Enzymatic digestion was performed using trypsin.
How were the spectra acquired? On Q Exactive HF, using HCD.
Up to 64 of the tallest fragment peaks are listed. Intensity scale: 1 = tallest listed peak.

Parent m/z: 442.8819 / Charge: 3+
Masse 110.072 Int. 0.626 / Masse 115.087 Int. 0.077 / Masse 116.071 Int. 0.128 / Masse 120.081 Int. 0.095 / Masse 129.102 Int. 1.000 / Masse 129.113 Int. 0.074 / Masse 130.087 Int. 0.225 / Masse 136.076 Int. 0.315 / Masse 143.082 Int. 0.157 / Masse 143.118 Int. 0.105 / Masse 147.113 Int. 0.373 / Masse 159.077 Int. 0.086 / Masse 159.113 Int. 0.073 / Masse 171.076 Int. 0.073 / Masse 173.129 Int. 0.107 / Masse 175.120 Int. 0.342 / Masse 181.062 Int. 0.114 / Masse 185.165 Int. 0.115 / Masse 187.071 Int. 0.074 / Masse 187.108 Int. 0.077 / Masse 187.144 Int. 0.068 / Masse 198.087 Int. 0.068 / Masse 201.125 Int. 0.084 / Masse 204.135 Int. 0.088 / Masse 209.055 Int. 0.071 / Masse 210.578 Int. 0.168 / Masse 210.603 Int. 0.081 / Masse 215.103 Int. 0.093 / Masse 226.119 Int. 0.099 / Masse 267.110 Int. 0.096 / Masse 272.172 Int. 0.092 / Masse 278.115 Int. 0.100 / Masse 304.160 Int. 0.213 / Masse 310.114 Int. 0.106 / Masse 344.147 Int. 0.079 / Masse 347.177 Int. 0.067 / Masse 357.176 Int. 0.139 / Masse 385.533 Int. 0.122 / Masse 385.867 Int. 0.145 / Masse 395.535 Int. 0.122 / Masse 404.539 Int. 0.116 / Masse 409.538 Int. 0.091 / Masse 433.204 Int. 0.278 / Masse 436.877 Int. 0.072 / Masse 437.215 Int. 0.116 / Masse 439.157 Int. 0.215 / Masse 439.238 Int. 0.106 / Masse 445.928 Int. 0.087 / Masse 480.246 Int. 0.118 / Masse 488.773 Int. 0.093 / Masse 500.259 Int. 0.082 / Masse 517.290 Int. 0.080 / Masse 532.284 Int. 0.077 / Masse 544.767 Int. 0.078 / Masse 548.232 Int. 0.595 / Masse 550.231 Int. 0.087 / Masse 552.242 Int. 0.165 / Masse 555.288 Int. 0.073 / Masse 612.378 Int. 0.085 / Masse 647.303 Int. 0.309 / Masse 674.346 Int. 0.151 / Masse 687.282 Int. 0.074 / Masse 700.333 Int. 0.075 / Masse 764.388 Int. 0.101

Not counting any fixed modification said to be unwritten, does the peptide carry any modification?
Yes, it is modified: deamidation on N1.

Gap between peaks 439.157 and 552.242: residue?
gap=113.085; residue=leucine or isoleucine (L/I); residue mass=113.084

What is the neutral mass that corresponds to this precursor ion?
The neutral mass is 1325.624 Da, from (m/z − 1.00728) × 3.

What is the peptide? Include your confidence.
N(deam)GHEIKVDEER
Confidence: confident, 98%

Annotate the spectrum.
mz,ion
175.12,y1
304.16,y2
433.20,y3
548.23,y4
647.30,y5
385.53,y9^3
404.54,y10^3
310.11,b3
439.16,b4
552.24,b5
500.26,y8-H2O^2
436.88,parent-H2O^3
344.15,internal VDE
437.22,internal GHEI
110.07,immonium H
129.11,immonium R
385.87,y9^3+i